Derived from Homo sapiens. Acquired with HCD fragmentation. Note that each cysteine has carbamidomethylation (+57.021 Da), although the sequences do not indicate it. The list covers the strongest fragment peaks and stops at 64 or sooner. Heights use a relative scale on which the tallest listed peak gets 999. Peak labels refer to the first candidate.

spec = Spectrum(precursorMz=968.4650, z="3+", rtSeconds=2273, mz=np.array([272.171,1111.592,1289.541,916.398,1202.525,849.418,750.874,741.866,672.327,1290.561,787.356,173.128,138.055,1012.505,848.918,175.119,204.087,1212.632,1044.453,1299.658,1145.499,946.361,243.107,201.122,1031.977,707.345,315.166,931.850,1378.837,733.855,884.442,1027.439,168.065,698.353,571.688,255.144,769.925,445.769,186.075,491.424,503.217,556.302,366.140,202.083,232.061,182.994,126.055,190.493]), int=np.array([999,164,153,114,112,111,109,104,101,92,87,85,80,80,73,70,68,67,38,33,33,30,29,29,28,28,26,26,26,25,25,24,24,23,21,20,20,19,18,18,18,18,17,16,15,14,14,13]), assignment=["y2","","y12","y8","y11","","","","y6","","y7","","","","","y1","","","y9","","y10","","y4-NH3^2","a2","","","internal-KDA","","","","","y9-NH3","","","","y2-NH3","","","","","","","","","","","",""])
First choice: LDGKKDARQVTSN[Deamidated]SLSGTQEDGLDDPR (confidence 0.60); alternatively LDGKKDARQ[Deamidated]VTSNSLSGTQEDGLDDPR (confidence 0.20); alternatively LDGKKDARQVTSNSLSGTQEDGLDDPR as its M+1 isotope (confidence 0.10)
Protein match: Alpha-2-macroglobulin receptor-associated protein (LRPAP1, P30533)
Species: Homo sapiens